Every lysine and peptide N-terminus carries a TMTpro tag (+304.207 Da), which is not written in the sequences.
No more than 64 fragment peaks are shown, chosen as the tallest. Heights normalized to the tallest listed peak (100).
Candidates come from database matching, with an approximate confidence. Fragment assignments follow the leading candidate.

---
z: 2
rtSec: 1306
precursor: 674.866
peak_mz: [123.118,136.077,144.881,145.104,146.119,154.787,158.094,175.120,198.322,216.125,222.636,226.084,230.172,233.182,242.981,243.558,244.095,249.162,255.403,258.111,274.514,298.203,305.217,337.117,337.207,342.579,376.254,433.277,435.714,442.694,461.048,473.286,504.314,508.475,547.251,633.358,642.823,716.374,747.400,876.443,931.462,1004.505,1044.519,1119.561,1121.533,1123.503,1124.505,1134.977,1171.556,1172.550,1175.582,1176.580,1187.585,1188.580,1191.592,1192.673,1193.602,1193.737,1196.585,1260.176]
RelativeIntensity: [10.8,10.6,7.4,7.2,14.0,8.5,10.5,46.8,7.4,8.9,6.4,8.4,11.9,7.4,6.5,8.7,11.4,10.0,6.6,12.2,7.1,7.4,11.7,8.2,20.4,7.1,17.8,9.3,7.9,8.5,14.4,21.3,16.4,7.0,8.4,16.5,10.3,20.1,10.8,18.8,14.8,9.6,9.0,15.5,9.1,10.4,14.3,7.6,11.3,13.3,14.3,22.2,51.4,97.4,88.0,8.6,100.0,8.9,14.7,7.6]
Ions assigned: 175.120 -> y1 +R, 473.286 -> y4 +QIG, 716.374 -> y6 +NE, 376.254 -> b1 +A, 504.314 -> b2 +Q, 633.358 -> b3 +E, 747.400 -> b4 +N, 876.443 -> b5 +E, 1004.505 -> b6 +Q, 158.094 -> y1-NH3, 305.217 -> tag ion
Possible sequences:
- AQENEQIGR | 0.99
Explained intensity: 20%; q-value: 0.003; Taxon: Mus musculus; Measured neutral mass: 1347.717 Da

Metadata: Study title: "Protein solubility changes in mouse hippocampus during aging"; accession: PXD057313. Taxonomy: Mus musculus. The study examines how protein solubility changes in the mouse hippocampus during aging, profiling soluble and insoluble protein fractions. Samples from different ages and fractions were labelled with 18-plex TMT, pooled, and fractionated by basic pH reverse phase chromatography, so each run holds all conditions. The sample: run type: fraction series; material: hippocampus; fraction: 15. Proteolysis: trypsin. Instrument: Orbitrap Exploris 480, HCD.